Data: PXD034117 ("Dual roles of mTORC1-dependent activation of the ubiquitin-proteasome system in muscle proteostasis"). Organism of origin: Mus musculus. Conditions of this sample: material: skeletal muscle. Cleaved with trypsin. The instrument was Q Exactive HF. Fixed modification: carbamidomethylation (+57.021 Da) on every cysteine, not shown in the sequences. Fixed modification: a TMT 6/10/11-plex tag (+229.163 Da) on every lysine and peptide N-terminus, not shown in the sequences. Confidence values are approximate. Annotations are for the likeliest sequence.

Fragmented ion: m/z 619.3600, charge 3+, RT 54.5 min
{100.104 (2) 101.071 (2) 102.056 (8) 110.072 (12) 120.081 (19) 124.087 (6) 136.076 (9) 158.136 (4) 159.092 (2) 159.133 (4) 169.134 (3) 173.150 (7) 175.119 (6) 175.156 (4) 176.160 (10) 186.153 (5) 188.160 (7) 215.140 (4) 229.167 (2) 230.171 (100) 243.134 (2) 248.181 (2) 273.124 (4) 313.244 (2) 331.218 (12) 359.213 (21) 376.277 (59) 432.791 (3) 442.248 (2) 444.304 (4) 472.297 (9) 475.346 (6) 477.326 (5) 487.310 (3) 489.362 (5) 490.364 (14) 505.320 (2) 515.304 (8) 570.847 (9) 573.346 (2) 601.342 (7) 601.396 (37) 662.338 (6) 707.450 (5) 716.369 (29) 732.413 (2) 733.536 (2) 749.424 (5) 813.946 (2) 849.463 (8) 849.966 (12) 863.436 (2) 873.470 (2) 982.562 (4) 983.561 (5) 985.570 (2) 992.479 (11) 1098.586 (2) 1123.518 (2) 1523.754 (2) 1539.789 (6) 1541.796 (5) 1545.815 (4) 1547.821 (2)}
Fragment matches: y1 = 376.277, y2 = 733.536, y3^2+ = 432.791, y5^2+ = 570.847, y8^2+ = 749.424, b1 = 359.213, b2 = 472.297, b3 = 601.342, b4 = 716.369, b5 = 863.436, b6 = 992.479, b7 = 1123.518, a1 = 331.218, a2 = 444.304, a3 = 573.346, Imm-E = 102.056, Imm-F = 120.081, tag ion = 230.171
Putative IDs:
1. ELEDFEMKK: fairly high
Elemental formula: C75[13C]12H141N14[15N]3O24S
Mass error: +11.4 ppm
Bonds covered: 8 of 8
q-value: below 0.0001
Precursor neutral mass: 1855.058 Da
Order taken from the database: none